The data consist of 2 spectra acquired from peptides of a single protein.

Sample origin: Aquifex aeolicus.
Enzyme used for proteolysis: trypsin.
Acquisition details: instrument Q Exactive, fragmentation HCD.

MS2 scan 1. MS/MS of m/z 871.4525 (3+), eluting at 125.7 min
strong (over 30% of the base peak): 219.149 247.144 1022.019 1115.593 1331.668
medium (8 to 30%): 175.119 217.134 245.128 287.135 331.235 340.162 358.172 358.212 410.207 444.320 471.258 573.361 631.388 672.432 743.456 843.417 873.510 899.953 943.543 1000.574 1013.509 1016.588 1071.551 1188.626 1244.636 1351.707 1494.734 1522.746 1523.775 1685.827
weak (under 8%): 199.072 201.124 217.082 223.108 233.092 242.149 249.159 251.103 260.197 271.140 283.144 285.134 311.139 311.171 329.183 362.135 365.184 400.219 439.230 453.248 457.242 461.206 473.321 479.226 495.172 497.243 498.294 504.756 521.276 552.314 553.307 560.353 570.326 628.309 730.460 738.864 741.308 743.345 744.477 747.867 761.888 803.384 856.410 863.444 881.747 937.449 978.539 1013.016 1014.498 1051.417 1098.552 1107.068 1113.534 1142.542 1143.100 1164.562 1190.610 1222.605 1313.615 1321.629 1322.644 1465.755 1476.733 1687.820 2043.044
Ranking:
- LSQAAVPFIYGNYGDTNAVASGLKR [confident]
Assigned peaks: y1+ at 175.119; b2+ at 201.124; internal-AAV at 242.149; internal-QAA at 271.140; internal-SQA at 287.135; b3-H2O+ at 311.171; b3+ at 329.183; internal-SQAA at 358.172; internal-PFI at 358.212; b4+ at 400.219; b5-H2O+ at 453.248; b5+ at 471.258; y4+ at 473.321; internal-PFIY at 521.276; b6-H2O+ at 552.314; y5+ at 560.353; b6+ at 570.326; y6+ at 631.388; y7+ at 730.460; y15++ at 761.888; y16++ at 843.417; y17++ at 899.953; y19-H2O++ at 1013.016; y19-NH3++ at 1013.509; y10+ at 1016.588; y19++ at 1022.019; y20++ at 1071.551; y21-NH3++ at 1098.552; y21++ at 1107.068; y12+ at 1188.626; b12-NH3+ at 1244.636; y13+ at 1351.707; y14+ at 1465.755; y15+ at 1522.746; y16+ at 1685.827; y19+ at 2043.044

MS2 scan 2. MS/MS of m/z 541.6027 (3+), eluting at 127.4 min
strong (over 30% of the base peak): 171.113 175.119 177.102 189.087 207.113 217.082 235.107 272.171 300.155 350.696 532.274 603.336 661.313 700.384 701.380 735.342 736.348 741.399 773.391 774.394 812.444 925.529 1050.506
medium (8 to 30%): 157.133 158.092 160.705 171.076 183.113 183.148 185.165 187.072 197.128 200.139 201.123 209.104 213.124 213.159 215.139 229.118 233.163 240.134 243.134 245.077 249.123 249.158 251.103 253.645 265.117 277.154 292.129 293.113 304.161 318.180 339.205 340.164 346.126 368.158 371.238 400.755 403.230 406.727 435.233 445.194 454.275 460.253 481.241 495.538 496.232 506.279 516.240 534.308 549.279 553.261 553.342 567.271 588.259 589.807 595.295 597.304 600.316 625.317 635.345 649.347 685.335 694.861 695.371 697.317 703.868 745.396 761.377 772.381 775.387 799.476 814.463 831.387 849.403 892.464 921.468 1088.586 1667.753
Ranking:
- TDEVKEFLEEVER [confident]
Assigned peaks: y1-NH3+ at 158.092; y1+ at 175.119; a2+ at 189.087; b2+ at 217.082; y2+ at 304.161; b3+ at 346.126; y3+ at 403.230; b4+ at 445.194; y4+ at 532.274; y9++ at 589.807; y5+ at 661.313; y11-H2O++ at 694.861; y11++ at 703.868; y12++ at 761.377; y6+ at 774.394; b7-H2O+ at 831.387; b7+ at 849.403; y7+ at 921.468; y8+ at 1050.506

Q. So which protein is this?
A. Ferredoxin oxidoreductase beta subunit (forB2, O67230).

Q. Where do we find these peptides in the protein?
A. LSQAAVPFIYGNYGDTNAVASGLKR (86-110), TDEVKEFLEEVER (269-281).

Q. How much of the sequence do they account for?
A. 38/289 residues (13%).